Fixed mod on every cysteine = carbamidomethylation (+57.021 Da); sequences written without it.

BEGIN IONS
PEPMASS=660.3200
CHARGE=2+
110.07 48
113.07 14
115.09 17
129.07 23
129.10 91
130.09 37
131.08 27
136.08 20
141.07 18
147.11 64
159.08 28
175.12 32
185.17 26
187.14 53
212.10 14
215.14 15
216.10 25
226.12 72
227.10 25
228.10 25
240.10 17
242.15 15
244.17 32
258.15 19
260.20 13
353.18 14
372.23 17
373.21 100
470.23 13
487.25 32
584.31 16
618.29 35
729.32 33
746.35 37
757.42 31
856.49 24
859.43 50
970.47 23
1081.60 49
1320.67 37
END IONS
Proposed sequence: GTSSQIQMNPEK (confidence 0.90)
Error: +5.1 ppm
Matched intensity: 56%
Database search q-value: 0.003
Protein match: SFRICE_000263 (SFRICE_000263, A0A2H1W784)
Protein positions: 588-599
Protein's organism: Spodoptera frugiperda
Peak labels: 129.10 = y1-H2O, 130.09 = y1-NH3, 131.08 = a2, 141.07 = b2-H2O, 147.11 = y1, 159.08 = b2, 212.10 = internal NP, 216.10 = internal SQ, 227.10 = internal PE, 228.10 = b3-H2O, 242.15 = internal QI, 258.15 = y2-H2O, 373.21 = y3, 470.23 = y4-NH3, 487.25 = y4, 618.29 = y5, 729.32 = y6-NH3, 746.35 = y6, 859.43 = y7, 970.47 = y8-NH3

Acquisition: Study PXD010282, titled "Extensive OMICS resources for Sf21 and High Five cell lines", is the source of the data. Organisms in this study: Spodoptera frugiperda and Trichoplusia ni. The sample: strain: Sf21; material: cells; extract: tryptic peptides, high pH reversed-phase prefractionated; method: MaxQuant Andromeda peak list, HCD FTMS. Proteins were digested with trypsin. Multiply charged fragments may be listed at their singly charged m/z, since the data were charge-deconvoluted.